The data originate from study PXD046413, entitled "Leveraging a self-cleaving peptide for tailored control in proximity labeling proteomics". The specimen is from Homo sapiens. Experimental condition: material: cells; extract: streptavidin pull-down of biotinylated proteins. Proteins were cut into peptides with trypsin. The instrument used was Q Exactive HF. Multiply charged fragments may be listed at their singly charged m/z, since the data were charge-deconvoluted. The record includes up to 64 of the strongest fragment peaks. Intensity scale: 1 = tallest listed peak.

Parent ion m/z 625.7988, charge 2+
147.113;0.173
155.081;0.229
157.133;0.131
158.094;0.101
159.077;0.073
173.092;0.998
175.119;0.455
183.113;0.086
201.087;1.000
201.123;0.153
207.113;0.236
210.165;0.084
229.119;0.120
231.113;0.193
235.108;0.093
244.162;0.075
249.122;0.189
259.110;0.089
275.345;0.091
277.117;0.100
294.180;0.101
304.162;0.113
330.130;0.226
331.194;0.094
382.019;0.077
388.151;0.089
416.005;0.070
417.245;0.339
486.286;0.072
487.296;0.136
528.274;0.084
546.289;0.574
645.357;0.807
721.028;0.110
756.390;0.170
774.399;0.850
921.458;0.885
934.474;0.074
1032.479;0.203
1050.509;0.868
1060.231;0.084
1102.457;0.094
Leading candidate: AEEFEVELER
Chance of being right: 0.99
Lower-ranked matches: n/a
Modifications: none; Molecular formula: C54H83N13O21; Precursor error: +0.3 ppm; Matched intensity: 74%; Bonds covered: 8 of 9; From protein: Pyruvate carboxylase, mitochondrial (PC, P11498); Taxon: Homo sapiens; Measured neutral mass: 1249.583 Da; Specificity: one end was not made by the enzyme; Order taken from the database: A1-E2
Explained peaks:
175.119,y1+
304.162,y2+
417.245,y3+
546.289,y4+
645.357,y5+
774.399,y6+
921.458,y7+
1050.509,y8+
201.087,b2+
330.130,b3+
158.094,y1-NH3+
528.274,y4-H2O+
756.390,y6-H2O+
173.092,a2+
201.123,internal-EV-CO
229.119,internal-EV
249.122,internal-EF-CO
277.117,internal-EF